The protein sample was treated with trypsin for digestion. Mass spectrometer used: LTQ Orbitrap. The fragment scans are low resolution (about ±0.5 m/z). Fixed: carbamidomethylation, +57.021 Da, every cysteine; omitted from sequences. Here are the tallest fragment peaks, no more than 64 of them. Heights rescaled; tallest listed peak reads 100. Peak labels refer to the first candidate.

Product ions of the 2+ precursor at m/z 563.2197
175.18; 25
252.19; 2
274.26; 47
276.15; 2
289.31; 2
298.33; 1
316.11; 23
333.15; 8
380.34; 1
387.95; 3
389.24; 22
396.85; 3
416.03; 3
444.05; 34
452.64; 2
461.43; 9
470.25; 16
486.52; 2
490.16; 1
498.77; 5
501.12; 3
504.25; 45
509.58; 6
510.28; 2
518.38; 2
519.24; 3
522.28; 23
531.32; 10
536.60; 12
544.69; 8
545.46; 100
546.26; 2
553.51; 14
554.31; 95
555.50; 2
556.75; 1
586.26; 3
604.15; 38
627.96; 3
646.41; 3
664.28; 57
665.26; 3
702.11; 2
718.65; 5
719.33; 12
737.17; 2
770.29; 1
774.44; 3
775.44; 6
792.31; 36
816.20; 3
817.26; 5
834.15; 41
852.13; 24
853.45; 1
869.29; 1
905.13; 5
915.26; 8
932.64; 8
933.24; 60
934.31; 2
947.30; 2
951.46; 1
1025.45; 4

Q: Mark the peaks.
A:
mz,ion
175.18,y1
274.26,y2
389.24,y3
504.25,y4
664.28,y5
792.31,y6
396.85,y6++
470.25,y7++
498.77,y8++
737.17,b6
852.13,b7
646.41,y5-H2O
774.44,y6-H2O
461.43,y7-H2O++
316.11,b3-H2O
604.15,b5-H2O
719.33,b6-H2O
834.15,b7-H2O
933.24,b8-H2O
554.31,p-H2O++
665.26,y5 iso1

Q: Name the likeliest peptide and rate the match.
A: EGM[Oxidation]QCDDVR (prob. 99%)

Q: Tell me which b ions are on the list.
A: b6 and b7.

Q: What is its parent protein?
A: Spider silk-constituting element SpiCE-NMa1 (SpiCE-NMa1, A0A8X6WFD3), residues 35 to 43.